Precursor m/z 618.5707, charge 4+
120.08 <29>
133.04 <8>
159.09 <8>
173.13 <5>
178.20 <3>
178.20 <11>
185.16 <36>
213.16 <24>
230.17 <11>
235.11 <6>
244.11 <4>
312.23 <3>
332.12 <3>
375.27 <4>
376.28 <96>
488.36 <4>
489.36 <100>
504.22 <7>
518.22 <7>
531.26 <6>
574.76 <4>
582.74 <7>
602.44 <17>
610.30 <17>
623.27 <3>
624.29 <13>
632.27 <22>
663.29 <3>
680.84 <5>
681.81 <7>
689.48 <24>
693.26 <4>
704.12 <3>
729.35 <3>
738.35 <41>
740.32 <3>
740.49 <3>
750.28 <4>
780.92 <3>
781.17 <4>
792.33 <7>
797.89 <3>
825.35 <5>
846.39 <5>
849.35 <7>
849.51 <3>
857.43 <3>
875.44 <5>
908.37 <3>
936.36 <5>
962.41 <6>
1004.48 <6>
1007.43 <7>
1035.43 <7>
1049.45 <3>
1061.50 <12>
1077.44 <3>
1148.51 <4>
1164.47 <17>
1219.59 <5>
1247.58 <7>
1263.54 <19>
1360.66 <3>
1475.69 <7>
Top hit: LVVSDHSHEGWLDFC(cam)SLIK(tmt), probability 99%
PTMs: carbamidomethylation on C15 and a TMT 6/10/11-plex tag on K19
Cleavages seen: 13 of 18
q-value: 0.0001
Source protein: Acyl-coenzyme A synthetase ACSM1, mitochondrial (Acsm1, Q91VA0)
Species: Mus musculus
Fragment assignments:
120.08	imm. F
133.04	imm. C(cam)
159.09	imm. W
185.16	a2+
213.16	b2+
230.17	whole tag
244.11	GW internal
312.23	b3+
376.28	y1+
489.36	y2+
531.26	b10++
602.44	y3+
624.29	b11++
680.84	b12++
689.48	y4+
729.35	b13-H2O++
738.35	b13++
849.51	y5+
857.43	b8-H2O+
875.44	b8+
1004.48	b9+
1061.50	b10+
1219.59	a11+
1247.58	b11+
1360.66	b12+
1475.69	b13+

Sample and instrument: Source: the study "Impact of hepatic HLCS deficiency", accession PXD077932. The sample was sourced from Mus musculus. Recorded for this sample: run type: fraction series; material: liver; genotype: Hlcs floxed; time: 24 h fasted; tmt mix: eGFP-injected control and iCre-injected Hlcs liver knockout; fraction: 6. Protein cleavage by trypsin. Instrument: Orbitrap Fusion Lumos, HCD.